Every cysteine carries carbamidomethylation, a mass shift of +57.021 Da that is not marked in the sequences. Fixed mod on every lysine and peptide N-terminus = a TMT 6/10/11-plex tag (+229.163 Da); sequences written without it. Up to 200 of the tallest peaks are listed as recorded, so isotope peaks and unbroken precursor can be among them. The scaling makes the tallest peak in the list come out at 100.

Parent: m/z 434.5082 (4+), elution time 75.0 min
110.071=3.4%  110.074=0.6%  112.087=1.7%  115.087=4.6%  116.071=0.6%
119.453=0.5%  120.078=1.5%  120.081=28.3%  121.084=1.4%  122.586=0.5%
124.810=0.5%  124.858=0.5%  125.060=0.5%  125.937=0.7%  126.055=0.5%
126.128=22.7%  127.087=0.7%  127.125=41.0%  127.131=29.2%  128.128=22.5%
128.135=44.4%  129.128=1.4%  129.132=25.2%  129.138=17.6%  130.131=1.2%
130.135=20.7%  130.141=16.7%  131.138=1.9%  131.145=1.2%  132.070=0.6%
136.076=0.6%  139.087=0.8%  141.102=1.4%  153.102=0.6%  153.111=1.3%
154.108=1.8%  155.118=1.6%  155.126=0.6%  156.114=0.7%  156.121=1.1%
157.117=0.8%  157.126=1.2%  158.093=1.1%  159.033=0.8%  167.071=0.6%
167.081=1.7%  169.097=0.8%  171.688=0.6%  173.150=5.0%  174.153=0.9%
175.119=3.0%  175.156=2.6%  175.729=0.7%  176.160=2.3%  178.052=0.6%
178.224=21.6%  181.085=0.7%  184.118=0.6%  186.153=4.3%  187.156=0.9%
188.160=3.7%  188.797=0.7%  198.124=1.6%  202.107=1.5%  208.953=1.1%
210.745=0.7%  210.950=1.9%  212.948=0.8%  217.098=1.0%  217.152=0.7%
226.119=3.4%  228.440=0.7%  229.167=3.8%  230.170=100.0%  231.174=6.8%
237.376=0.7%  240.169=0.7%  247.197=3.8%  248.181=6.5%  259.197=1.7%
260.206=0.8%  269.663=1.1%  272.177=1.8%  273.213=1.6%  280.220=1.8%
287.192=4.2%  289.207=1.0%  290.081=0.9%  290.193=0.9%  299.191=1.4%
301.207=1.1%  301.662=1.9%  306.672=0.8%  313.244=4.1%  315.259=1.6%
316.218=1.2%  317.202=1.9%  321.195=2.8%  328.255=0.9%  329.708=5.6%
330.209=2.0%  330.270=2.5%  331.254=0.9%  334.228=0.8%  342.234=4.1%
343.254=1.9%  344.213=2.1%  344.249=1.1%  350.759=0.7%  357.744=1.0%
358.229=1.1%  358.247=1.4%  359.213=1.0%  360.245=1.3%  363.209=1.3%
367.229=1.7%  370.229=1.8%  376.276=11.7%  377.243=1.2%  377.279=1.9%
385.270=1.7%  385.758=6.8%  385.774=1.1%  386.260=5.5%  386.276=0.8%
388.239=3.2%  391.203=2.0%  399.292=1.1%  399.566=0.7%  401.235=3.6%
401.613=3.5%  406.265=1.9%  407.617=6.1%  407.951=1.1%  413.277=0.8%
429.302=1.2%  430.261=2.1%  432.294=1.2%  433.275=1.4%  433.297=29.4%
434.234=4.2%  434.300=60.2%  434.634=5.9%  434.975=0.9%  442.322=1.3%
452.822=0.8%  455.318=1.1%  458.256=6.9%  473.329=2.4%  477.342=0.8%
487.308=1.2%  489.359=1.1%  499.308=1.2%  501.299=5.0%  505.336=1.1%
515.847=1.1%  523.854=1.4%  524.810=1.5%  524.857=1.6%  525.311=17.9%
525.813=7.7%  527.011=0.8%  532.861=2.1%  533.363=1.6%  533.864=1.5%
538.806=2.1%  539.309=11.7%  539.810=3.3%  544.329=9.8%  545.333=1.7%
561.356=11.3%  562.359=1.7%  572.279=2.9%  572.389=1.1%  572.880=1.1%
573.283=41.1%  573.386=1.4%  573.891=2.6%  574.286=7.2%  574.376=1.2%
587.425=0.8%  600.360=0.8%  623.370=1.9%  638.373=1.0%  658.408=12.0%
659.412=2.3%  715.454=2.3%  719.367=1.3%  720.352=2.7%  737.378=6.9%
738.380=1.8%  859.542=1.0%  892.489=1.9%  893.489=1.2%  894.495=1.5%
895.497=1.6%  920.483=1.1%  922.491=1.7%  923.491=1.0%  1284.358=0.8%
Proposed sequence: GGGGDFKPQGK (high, 99%)
Mods: only the fixed ones
Error: +0.2 ppm
Cleavages seen: 10 of 10
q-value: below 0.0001
Species: Mus musculus
Order not shown by the fragments: none
Interpreted peaks:
| m/z | ion |
|---|---|
| 120.081 | imm. F |
| 121.084 | imm. F isotope |
| 126.128 | tag reporter |
| 127.125 | tag reporter |
| 127.131 | tag reporter |
| 128.128 | tag reporter |
| 128.135 | tag reporter |
| 129.128 | tag reporter |
| 129.132 | tag reporter |
| 129.138 | tag reporter |
| 130.131 | tag reporter |
| 130.135 | tag reporter |
| 130.141 | tag reporter |
| 131.138 | tag reporter |
| 131.145 | tag reporter |
| 217.152 | y2++ |
| 230.170 | intact tag |
| 231.174 | intact tag isotope |
| 259.197 | a1 |
| 287.192 | b1 |
| 316.218 | a2 |
| 321.195 | y4-NH3++ |
| 329.708 | y4++ |
| 330.209 | y4++ isotope |
| 344.213 | b2 |
| 376.276 | y1 |
| 377.279 | y1 isotope |
| 401.235 | b3 |
| 430.261 | a4 |
| 458.256 | b4 |
| 539.309 | b7++ |
| 539.810 | b7++ isotope |
| 544.329 | y3-NH3 |
| 545.333 | y3-NH3 isotope |
| 561.356 | y3 |
| 562.359 | y3 isotope |
| 573.283 | b5 |
| 574.286 | b5 isotope |
| 658.408 | y4 |
| 659.412 | y4 isotope |
| 720.352 | b6 |

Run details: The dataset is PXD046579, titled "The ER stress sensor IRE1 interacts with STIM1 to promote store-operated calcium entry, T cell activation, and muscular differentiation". The specimen is from Mus musculus. Experimental condition: strain: mouse embryonic fibroblasts; material: cells; medium: 25 mM glucose medium; extract: Fe-NTA phosphopeptide enrichment; mixed genotypes: IRE1 knockout and IRE1 knockout with IRE1-HA re-expression. Protease: trypsin. Setup: Orbitrap Fusion Lumos, HCD.